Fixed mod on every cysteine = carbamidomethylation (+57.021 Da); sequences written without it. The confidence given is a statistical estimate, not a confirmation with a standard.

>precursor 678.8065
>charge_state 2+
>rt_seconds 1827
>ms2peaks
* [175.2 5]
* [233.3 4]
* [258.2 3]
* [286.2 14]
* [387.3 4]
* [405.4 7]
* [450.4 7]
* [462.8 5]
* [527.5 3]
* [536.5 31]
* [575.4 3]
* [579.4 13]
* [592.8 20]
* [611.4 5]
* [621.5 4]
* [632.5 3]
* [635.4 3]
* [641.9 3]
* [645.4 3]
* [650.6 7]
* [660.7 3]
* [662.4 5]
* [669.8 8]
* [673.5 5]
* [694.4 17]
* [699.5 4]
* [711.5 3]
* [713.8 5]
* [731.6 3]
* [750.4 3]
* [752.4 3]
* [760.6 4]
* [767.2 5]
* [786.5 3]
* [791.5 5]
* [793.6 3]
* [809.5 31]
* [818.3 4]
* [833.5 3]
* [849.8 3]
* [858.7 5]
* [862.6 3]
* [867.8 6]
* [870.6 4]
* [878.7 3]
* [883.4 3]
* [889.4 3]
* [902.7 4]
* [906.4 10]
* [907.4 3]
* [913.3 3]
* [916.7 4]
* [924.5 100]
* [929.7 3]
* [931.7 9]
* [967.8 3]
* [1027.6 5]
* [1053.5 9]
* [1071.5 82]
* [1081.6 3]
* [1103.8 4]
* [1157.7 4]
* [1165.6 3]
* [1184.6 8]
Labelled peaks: y1 +R = 175.2, y3 +FK = 450.4, y4 +E = 579.4, y5 +D = 694.4, y6 +D = 809.5, y7 +D = 924.5, y7²⁺ = 462.8, y8 +F = 1071.5, y8²⁺ = 536.5, y9 +L = 1184.6, y9²⁺ = 592.8, b3 +GDL = 286.2, y6-H2O = 791.5, y7-H2O = 906.4, y8-H2O = 1053.5, b6-H2O = 645.4, b8-H2O = 889.4, b10-NH3 = 1165.6, a3 = 258.2, parent-H2O²⁺ = 669.8
Proposed peptides:
#1 GDLFDDDEFKR (confident, 99%)
Mods: none; Chemical formula: C59H85N15O22; Mass error: -0.7 ppm; Explained intensity: 69%; Order not fixed by the main ion series: G1-D2, F9-K10

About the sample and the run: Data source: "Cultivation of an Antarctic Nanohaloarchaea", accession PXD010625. Recorded for this sample: run type: fraction series; organism: Candidatus Nanohaloarchaeum antarcticus with Halorubrum lacusprofundi (enrichment co-culture); material: cells (whole cell protein extract); extract: SDS-PAGE gel slice, in-gel trypsin digest; fraction: gel slice below 52 kDa. Peptides were generated by digestion with trypsin. Data acquired on Orbitrap Fusion Lumos. Fragments were measured at unit resolution, so match them within 0.5 m/z.